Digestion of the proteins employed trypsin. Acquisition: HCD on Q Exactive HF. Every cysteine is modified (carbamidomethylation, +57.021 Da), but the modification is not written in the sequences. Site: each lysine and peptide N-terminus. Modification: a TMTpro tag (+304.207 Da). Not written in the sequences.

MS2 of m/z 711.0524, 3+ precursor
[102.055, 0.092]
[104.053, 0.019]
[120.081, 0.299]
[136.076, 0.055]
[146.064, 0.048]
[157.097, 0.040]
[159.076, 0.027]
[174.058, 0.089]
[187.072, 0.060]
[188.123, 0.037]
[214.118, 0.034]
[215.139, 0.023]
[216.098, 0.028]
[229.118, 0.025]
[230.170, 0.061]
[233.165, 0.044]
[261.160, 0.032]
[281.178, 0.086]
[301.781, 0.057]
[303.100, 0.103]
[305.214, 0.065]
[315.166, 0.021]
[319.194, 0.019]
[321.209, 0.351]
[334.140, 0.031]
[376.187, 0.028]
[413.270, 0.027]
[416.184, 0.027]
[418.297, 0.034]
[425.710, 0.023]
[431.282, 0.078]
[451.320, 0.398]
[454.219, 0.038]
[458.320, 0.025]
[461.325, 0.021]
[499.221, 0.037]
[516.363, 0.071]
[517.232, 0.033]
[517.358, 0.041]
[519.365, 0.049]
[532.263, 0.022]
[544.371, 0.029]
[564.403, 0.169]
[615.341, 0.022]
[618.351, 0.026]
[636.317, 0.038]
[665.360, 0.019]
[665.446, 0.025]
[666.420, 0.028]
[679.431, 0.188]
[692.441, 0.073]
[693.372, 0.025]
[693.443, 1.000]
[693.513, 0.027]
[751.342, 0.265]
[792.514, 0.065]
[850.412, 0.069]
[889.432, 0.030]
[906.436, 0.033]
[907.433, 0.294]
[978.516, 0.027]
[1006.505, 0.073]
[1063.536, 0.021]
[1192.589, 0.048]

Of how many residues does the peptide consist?
Residue count: 14.

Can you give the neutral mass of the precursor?
2130.135 Da = 3 × (m/z − 1.00728).

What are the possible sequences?
SEDDVGVGEFLDLK (confidence 0.99)

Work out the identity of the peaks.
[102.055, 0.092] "imm. E"
[104.053, 0.019] "unknown"
[120.081, 0.299] "imm. F"
[136.076, 0.055] "unknown"
[146.064, 0.048] "unknown"
[157.097, 0.040] "unknown"
[159.076, 0.027] "unknown"
[174.058, 0.089] "unknown"
[187.072, 0.060] "unknown"
[188.123, 0.037] "unknown"
[214.118, 0.034] "int(GVG)"
[215.139, 0.023] "unknown"
[216.098, 0.028] "unknown"
[229.118, 0.025] "unknown"
[230.170, 0.061] "unknown"
[233.165, 0.044] "unknown"
[261.160, 0.032] "unknown"
[281.178, 0.086] "unknown"
[301.781, 0.057] "unknown"
[303.100, 0.103] "unknown"
[305.214, 0.065] "whole tag"
[315.166, 0.021] "unknown"
[319.194, 0.019] "unknown"
[321.209, 0.351] "unknown"
[334.140, 0.031] "int(GEF)"
[376.187, 0.028] "int(FLD)"
[413.270, 0.027] "unknown"
[416.184, 0.027] "unknown"
[418.297, 0.034] "unknown"
[425.710, 0.023] "unknown"
[431.282, 0.078] "unknown"
[451.320, 0.398] "y1+"
[454.219, 0.038] "unknown"
[458.320, 0.025] "unknown"
[461.325, 0.021] "unknown"
[499.221, 0.037] "unknown"
[516.363, 0.071] "unknown"
[517.232, 0.033] "unknown"
[517.358, 0.041] "unknown"
[519.365, 0.049] "unknown"
[532.263, 0.022] "unknown"
[544.371, 0.029] "unknown"
[564.403, 0.169] "y2+"
[615.341, 0.022] "unknown"
[618.351, 0.026] "unknown"
[636.317, 0.038] "b3+"
[665.360, 0.019] "unknown"
[665.446, 0.025] "unknown"
[666.420, 0.028] "unknown"
[679.431, 0.188] "y3+"
[692.441, 0.073] "unknown"
[693.372, 0.025] "unknown"
[693.443, 1.000] "unknown"
[693.513, 0.027] "unknown"
[751.342, 0.265] "b4+"
[792.514, 0.065] "y4+"
[850.412, 0.069] "b5+"
[889.432, 0.030] "unknown"
[906.436, 0.033] "unknown"
[907.433, 0.294] "b6+"
[978.516, 0.027] "unknown"
[1006.505, 0.073] "b7+"
[1063.536, 0.021] "unknown"
[1192.589, 0.048] "unknown"

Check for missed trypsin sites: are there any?
Zero missed sites.

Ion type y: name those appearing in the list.
y1, y2, y3 and y4.

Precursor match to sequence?
The computed m/z is 711.0520; the error is therefore +0.6 ppm.